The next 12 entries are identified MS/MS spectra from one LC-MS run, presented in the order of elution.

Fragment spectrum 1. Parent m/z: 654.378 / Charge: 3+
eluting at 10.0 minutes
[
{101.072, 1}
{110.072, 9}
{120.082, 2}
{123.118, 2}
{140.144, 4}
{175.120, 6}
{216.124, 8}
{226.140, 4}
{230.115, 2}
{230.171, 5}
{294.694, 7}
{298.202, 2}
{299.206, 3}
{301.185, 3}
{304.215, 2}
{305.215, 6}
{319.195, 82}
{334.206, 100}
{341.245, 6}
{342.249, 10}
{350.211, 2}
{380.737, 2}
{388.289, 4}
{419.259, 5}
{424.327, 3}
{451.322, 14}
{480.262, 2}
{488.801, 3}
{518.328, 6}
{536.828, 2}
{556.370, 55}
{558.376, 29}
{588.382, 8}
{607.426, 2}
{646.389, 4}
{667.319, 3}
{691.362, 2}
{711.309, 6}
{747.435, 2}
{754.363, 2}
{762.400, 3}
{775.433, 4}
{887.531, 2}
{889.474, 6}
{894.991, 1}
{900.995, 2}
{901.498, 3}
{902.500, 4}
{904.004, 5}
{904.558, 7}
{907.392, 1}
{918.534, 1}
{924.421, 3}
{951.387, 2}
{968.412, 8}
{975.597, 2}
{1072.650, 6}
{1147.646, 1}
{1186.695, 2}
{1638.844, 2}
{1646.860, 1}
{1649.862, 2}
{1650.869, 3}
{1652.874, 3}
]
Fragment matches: y1 at 175.120 | y2 at 607.426 | y2²⁺ at 304.215 | y5 at 904.558 | y6 at 975.597 | y7 at 1072.650 | y7²⁺ at 536.828 | y8 at 1186.695 | b1 at 419.259 | b2 at 518.328 | b3 at 646.389 | b4 at 775.433 | b5 at 889.474 | y5-NH3 at 887.531 | a4 at 747.435 | imm. Q at 101.072 | whole tag at 305.215
Top hit: [TMTpro]-NVQENPAPAEK[TMTpro]R (prob. 0.90)
Mods: a TMTpro tag on the N-terminus and a TMTpro tag on K11; Calculated mass: 1960.0987 Da; Species: Mus musculus; Measured neutral mass: 1960.112 Da

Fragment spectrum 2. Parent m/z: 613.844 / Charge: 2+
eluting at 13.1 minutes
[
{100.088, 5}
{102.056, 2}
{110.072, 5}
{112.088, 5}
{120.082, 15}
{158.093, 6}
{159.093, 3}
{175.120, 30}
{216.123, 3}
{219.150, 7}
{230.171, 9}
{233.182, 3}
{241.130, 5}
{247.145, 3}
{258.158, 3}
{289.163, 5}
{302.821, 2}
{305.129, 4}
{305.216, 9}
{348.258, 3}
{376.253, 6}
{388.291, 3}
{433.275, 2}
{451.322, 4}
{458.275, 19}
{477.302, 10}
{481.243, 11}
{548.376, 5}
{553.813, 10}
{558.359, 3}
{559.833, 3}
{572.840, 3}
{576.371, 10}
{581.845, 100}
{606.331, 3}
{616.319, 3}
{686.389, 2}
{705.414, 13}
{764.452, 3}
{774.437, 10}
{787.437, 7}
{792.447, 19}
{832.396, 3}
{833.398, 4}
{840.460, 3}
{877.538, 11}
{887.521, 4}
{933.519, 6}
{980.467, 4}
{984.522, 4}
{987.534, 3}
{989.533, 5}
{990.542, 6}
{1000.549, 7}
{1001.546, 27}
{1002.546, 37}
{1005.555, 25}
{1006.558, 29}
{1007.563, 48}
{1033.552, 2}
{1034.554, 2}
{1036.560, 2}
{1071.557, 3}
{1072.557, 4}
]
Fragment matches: y1 at 175.120 | b1 at 376.253 | b2 at 477.302 | b3 at 576.371 | b4 at 705.414 | b5 at 792.447 | y1-NH3 at 158.093 | y2-CH4SO at 258.158 | y2-NH3 at 305.129 | y4-CH4SO at 458.275 | y6-CH4SO at 686.389 | y7-CH4SO at 787.437 | b3-H2O at 558.359 | b5-H2O at 774.437 | b6-H2O at 887.521 | b7-H2O at 1034.554 | a1 at 348.258 | a3 at 548.376 | a5 at 764.452 | precursor-CH4SO²⁺ at 581.845 | imm. E at 102.056 | imm. R-NH3 at 112.088 | whole tag at 305.216
Top hit: [TMTpro]-ATVESIM[Oxidation]R (prob. 0.99)
Mods: a TMTpro tag on the N-terminus and oxidation on M7; Calculated mass: 1225.6661 Da; Species: Mus musculus; Measured neutral mass: 1225.673 Da

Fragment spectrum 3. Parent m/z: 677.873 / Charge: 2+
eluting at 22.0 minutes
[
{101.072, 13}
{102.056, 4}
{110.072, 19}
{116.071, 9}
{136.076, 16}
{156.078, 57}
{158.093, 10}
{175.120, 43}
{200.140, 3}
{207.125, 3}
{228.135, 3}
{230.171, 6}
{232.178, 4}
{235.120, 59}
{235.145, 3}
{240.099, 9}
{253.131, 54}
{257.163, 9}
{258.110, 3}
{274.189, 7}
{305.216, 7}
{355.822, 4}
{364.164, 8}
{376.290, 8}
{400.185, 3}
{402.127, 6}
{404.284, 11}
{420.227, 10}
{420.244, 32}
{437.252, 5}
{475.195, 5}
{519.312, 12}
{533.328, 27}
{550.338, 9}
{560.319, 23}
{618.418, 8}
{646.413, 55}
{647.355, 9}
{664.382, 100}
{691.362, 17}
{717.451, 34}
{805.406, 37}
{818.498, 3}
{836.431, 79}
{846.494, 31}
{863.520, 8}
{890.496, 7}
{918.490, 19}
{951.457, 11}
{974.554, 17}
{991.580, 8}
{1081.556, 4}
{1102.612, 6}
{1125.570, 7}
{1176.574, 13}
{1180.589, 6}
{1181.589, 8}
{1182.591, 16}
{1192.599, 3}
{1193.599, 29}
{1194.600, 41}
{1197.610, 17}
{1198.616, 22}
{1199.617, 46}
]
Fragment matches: y1 at 175.120 | y2 at 274.189 | y3 at 437.252 | y4 at 550.338 | y5 at 664.382 | y7 at 836.431 | y8 at 951.457 | b1 at 404.284 | b2 at 519.312 | b4 at 691.362 | b5 at 805.406 | b6 at 918.490 | b7 at 1081.556 | y1-NH3 at 158.093 | y2-NH3 at 257.163 | y3-NH3 at 420.227 | y5-NH3 at 647.355 | a1 at 376.290 | a6 at 890.496 | internal GDNI at 400.185 | internal DGDN at 402.127 | imm. Y at 136.076 | whole tag at 305.216
Top hit: [TMTpro]-VDGDNIYVR (prob. 0.99)
Mods: a TMTpro tag on the N-terminus; Calculated mass: 1353.7213 Da; Species: Mus musculus; Measured neutral mass: 1353.731 Da

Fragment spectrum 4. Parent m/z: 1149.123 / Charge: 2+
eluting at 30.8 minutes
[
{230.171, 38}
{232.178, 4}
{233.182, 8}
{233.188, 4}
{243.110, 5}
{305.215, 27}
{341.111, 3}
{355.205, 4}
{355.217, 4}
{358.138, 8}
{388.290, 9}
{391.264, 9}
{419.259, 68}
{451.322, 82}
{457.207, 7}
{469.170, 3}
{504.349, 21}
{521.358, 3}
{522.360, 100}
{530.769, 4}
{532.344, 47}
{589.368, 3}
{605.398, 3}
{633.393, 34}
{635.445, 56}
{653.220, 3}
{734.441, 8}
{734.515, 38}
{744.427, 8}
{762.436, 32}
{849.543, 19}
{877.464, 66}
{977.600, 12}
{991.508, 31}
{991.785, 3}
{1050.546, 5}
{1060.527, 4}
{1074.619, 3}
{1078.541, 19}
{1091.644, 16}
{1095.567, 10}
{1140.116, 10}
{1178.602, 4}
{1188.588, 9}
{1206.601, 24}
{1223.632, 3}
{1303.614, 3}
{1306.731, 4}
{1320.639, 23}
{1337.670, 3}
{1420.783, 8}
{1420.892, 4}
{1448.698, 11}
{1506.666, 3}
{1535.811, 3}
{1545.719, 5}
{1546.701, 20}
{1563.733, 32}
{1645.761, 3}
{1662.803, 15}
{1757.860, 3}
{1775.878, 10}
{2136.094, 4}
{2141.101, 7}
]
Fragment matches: y1 at 451.322 | y2 at 522.360 | y3 at 635.445 | y4 at 734.515 | y5 at 849.543 | y6 at 977.600 | y7 at 1091.644 | y9 at 1306.731 | y10 at 1420.783 | y11 at 1535.811 | b1 at 419.259 | b2 at 532.344 | b3 at 633.393 | b4 at 762.436 | b5 at 877.464 | b6 at 991.508 | b7 at 1078.541 | b8 at 1206.601 | b9 at 1320.639 | b10 at 1448.698 | b11 at 1563.733 | b12 at 1662.803 | b13 at 1775.878 | y7-NH3 at 1074.619 | b4-H2O at 744.427 | b7-H2O at 1060.527 | b8-H2O at 1188.588 | b9-NH3 at 1303.614 | b11-H2O at 1545.719 | b11-NH3 at 1546.701 | b12-NH3 at 1645.761 | b13-H2O at 1757.860 | a1 at 391.264 | a2 at 504.349 | a3 at 605.398 | a4 at 734.441 | a7 at 1050.546 | a8 at 1178.602 | precursor-H2O²⁺ at 1140.116 | internal QN at 243.110 | internal NQD at 358.138 | internal NQDV at 457.207 | whole tag at 305.215
Top hit: [TMTpro]-NLTEDNSQNQDVIAK[TMTpro] (prob. 0.99)
Mods: a TMTpro tag on the N-terminus and a TMTpro tag on K15; Calculated mass: 2296.2156 Da; Species: Mus musculus; Measured neutral mass: 2296.231 Da

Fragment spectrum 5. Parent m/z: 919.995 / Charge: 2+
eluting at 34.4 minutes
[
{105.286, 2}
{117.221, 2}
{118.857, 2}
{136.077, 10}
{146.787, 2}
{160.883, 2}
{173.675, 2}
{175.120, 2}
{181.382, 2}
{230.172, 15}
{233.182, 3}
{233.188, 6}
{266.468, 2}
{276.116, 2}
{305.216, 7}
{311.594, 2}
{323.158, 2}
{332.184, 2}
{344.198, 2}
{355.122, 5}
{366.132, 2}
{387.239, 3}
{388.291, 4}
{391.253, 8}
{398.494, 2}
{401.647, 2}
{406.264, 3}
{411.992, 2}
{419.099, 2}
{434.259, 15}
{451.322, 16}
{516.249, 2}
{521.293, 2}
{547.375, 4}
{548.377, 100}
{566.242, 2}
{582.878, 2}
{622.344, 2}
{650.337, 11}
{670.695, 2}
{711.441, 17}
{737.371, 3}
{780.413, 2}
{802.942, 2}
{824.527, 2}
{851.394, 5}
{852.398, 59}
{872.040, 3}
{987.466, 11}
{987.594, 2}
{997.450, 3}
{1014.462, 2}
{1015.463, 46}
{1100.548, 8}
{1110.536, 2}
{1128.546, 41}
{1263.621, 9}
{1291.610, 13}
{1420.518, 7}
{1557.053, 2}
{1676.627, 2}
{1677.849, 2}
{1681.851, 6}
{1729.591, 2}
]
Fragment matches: y1 at 451.322 | y2 at 548.377 | y3 at 711.441 | y4 at 824.527 | y5 at 987.594 | b1 at 434.259 | b2 at 521.293 | b3 at 650.337 | b4 at 737.371 | b5 at 852.398 | b6 at 1015.463 | b7 at 1128.546 | b8 at 1291.610 | b6-H2O at 997.450 | b7-H2O at 1110.536 | a1 at 406.264 | a3 at 622.344 | a6 at 987.466 | a7 at 1100.548 | a8 at 1263.621 | internal SDY at 366.132 | imm. Y at 136.077 | whole tag at 305.216
Top hit: [TMTpro]-ESESDYLYPK[TMTpro] (prob. 0.99)
Mods: a TMTpro tag on the N-terminus and a TMTpro tag on K10; Calculated mass: 1837.9595 Da; Species: Mus musculus; Measured neutral mass: 1837.975 Da

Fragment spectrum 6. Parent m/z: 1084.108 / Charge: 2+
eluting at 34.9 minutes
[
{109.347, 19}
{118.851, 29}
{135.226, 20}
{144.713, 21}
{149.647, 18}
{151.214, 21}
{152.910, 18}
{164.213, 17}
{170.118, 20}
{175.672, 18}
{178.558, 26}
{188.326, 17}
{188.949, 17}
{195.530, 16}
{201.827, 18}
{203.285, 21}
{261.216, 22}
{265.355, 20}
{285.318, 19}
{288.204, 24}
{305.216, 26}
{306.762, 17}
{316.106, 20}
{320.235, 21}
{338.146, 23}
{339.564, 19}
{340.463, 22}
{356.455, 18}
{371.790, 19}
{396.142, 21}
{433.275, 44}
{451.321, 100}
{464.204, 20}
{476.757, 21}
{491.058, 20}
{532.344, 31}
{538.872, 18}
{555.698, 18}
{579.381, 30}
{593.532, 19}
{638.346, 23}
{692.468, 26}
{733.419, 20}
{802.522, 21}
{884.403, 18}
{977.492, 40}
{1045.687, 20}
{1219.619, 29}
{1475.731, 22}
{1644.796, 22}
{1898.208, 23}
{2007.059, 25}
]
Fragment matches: y1 at 451.321 | y2 at 579.381 | y3 at 692.468 | b1 at 433.275 | b2 at 532.344 | b5 at 733.419 | b7 at 977.492 | b9 at 1219.619 | b11 at 1475.731 | whole tag at 305.216
Top hit: [TMTpro]-QVSGGEDEIQQLQK[TMTpro] (prob. 0.99)
Mods: a TMTpro tag on the N-terminus and a TMTpro tag on K14; Calculated mass: 2166.1778 Da; Species: Mus musculus; Measured neutral mass: 2166.201 Da

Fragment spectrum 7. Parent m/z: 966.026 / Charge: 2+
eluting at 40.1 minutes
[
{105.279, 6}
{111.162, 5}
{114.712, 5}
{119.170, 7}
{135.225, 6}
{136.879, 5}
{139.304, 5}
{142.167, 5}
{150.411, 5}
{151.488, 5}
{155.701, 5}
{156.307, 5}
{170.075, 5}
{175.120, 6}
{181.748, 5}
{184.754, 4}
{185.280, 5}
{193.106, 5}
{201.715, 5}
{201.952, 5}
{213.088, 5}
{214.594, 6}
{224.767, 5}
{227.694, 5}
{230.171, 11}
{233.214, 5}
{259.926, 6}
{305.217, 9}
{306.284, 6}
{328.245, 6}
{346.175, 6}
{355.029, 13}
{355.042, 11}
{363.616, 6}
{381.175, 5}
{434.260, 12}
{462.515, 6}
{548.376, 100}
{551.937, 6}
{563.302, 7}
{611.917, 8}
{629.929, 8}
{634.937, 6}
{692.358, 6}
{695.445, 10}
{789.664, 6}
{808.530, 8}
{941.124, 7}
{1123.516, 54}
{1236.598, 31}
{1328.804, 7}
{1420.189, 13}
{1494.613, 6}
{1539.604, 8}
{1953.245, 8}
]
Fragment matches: y2 at 548.376 | y3 at 695.445 | y4 at 808.530 | b1 at 434.260 | b2 at 563.302 | b8 at 1123.516 | b9 at 1236.598 | whole tag at 305.217
Top hit: [TMTpro]-EEGETSADLFPK[TMTpro] (prob. 0.90)
Mods: a TMTpro tag on the N-terminus and a TMTpro tag on K12; Calculated mass: 1930.0181 Da; Species: Mus musculus; Measured neutral mass: 1930.037 Da

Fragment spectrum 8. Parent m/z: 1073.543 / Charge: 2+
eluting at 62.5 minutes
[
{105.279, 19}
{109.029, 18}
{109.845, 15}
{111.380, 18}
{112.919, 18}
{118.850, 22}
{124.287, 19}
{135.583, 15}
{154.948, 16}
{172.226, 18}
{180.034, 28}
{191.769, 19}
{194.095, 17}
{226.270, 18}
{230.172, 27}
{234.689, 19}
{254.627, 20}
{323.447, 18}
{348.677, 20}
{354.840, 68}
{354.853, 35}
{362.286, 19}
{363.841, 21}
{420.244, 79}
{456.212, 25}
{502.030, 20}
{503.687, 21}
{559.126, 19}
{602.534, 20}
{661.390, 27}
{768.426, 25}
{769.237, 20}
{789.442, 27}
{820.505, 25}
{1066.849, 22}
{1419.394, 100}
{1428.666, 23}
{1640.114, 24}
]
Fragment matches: y4 at 768.426 | y10 at 1428.666 | b1 at 420.244 | b3 at 661.390 | b5 at 789.442
Top hit: [TMTpro]-DLQGAMDDLDADMK[TMTpro] (prob. 0.90)
Mods: a TMTpro tag on the N-terminus and a TMTpro tag on K14; Calculated mass: 2145.0579 Da; Species: Mus musculus; Measured neutral mass: 2145.071 Da

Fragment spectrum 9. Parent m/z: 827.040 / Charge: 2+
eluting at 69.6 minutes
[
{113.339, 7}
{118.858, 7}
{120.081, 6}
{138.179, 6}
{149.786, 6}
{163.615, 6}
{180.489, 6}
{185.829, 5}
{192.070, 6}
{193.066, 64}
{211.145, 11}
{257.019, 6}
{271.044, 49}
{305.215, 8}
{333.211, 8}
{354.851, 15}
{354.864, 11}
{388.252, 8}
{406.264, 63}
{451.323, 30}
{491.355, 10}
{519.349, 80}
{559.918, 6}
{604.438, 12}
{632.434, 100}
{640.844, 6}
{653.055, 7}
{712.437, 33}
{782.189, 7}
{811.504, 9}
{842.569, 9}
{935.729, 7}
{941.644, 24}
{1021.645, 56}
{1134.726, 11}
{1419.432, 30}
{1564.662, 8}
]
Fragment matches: y1 at 451.323 | y3 at 712.437 | y4 at 811.504 | y6 at 1021.645 | y7 at 1134.726 | b1 at 406.264 | b2 at 519.349 | b3 at 632.434 | b5 at 842.569 | b6 at 941.644 | a2 at 491.355 | a3 at 604.438 | internal LP at 211.145 | imm. F at 120.081 | whole tag at 305.215
Top hit: [TMTpro]-TILPLVNFK[TMTpro] (prob. 0.99)
Mods: a TMTpro tag on the N-terminus and a TMTpro tag on K9; Calculated mass: 1652.0522 Da; Species: Mus musculus; Measured neutral mass: 1652.065 Da

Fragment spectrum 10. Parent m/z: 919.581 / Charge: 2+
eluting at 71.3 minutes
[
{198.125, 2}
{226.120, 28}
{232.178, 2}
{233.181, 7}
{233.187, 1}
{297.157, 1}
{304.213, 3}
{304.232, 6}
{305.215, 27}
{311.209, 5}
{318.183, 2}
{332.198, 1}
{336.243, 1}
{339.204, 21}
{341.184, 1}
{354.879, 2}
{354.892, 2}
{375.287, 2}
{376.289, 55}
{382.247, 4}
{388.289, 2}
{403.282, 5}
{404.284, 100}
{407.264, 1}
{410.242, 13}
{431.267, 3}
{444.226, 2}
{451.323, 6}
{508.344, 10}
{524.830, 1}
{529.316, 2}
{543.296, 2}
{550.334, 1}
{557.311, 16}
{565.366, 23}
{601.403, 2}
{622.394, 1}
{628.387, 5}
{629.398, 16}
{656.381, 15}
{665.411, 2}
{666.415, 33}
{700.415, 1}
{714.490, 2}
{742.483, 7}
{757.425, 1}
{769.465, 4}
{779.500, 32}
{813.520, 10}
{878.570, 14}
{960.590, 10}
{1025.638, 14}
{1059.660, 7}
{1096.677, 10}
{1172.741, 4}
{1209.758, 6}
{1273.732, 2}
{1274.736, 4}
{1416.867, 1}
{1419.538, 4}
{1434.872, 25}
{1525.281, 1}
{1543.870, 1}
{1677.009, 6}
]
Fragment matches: y1 at 451.323 | y2 at 508.344 | y3 at 565.366 | y4 at 666.415 | y5 at 779.500 | y6 at 878.570 | y7 at 1025.638 | y8 at 1096.677 | y9 at 1209.758 | y11 at 1434.872 | b1 at 404.284 | b3 at 629.398 | b4 at 742.483 | b5 at 813.520 | b6 at 960.590 | b7 at 1059.660 | b8 at 1172.741 | y11-H2O at 1416.867 | a1 at 376.289 | a3 at 601.403 | a4 at 714.490 | internal PQ-CO at 198.125 | internal PQ at 226.120 | internal AFV at 318.183 | internal IAF at 332.198 | internal PQI at 339.204 | internal PQIA at 410.242 | internal IAFV at 431.267 | internal PQIAF at 557.311 | internal PQIAFV at 656.381 | whole tag at 305.215
Top hit: [TMTpro]-VPQIAFVITGGK[TMTpro] (prob. 0.99)
Mods: a TMTpro tag on the N-terminus and a TMTpro tag on K12; Calculated mass: 1837.1323 Da; Species: Mus musculus; Measured neutral mass: 1837.147 Da

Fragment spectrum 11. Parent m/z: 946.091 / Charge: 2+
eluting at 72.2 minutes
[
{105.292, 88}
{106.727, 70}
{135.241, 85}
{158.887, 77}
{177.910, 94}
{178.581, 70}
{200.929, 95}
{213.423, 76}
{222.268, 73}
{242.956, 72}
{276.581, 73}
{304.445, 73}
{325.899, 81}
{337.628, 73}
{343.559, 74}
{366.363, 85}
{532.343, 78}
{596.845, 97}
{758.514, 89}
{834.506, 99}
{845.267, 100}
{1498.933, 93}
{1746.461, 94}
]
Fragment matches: y6 at 834.506 | b2 at 532.343 | b4 at 758.514
Top hit: [TMTpro]-NIIIWLPTGAGK[TMTpro] (prob. 0.90)
Mods: a TMTpro tag on the N-terminus and a TMTpro tag on K12; Calculated mass: 1890.1588 Da; Species: Mus musculus; Measured neutral mass: 1890.167 Da

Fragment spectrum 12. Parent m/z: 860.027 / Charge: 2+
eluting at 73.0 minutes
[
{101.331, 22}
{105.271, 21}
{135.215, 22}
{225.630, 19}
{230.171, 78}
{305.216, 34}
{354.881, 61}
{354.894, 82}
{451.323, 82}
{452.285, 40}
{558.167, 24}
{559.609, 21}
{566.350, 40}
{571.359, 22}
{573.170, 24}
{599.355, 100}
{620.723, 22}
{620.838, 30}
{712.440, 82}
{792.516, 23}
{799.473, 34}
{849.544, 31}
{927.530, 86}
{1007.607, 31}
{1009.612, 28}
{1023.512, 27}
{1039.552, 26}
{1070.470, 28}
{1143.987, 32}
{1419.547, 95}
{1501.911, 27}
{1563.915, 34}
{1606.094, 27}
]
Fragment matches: y1 at 451.323 | y2 at 566.350 | y4 at 792.516 | y5 at 849.544 | y7 at 1007.607 | b1 at 452.285 | b2 at 599.355 | b3 at 712.440 | b4 at 799.473 | b6 at 927.530 | a2 at 571.359 | whole tag at 305.216
Top hit: [TMTpro]-FFLSAGLIDK[TMTpro] (prob. 0.99)
Mods: a TMTpro tag on the N-terminus and a TMTpro tag on K10; Calculated mass: 1718.0264 Da; Species: Mus musculus; Measured neutral mass: 1718.039 Da

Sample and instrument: The biological material was derived from Mus musculus. The sample: run type: fraction series; material: white adipose tissue; fraction: basic pH reverse phase fraction 19. Proteins were digested with trypsin. Instrument = Q Exactive HF; fragmentation = HCD.